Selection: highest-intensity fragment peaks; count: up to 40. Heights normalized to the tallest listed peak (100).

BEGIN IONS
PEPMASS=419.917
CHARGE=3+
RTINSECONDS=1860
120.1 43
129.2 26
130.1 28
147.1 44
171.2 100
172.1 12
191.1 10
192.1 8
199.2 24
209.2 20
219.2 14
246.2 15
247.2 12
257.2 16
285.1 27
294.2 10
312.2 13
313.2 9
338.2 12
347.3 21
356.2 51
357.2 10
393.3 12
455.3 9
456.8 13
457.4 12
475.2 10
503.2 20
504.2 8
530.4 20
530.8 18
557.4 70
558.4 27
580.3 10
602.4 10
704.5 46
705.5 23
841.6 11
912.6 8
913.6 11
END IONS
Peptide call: VVFAHFPITVK 0.99
Mods: none
Chemical formula: C63H96N14O13
Intensity explained: 61%
Bond coverage: 8 of 10
Protein match: Large ribosomal subunit protein uL6 (rpl6, A9A5H9)
Organism: Nitrosopumilus maritimus
Order not shown by the fragments: P7-I8
What each peak is: 147.1 -> y1; 246.2 -> y2; 347.3 -> y3; 557.4 -> y5; 704.5 -> y6; 841.6 -> y7; 912.6 -> y8; 530.4 -> y9^2; 199.2 -> b2; 209.2 -> b4^2; 129.2 -> y1-18; 130.1 -> y1-17; 171.2 -> a2; 120.1 -> imm. F; 558.4 -> y5+i; 705.5 -> y6+i

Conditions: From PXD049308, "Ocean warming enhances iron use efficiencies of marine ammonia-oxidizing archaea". Species of origin: Nitrosopumilus maritimus SCM1. Mid-exponential cells; proteins extracted by modified bead-beating method, trypsin digested; LC-MS/MS on Dionex nanoLC coupled to Thermo Orbitrap Fusion. Recorded for this sample: strain: SCM1; material: whole cells; medium: trace metal clean medium with 1 mM ammonia. Digestion of the proteins employed trypsin. Measurements were performed with Orbitrap Fusion as the instrument. Expect fragment mass errors of up to 0.5 m/z.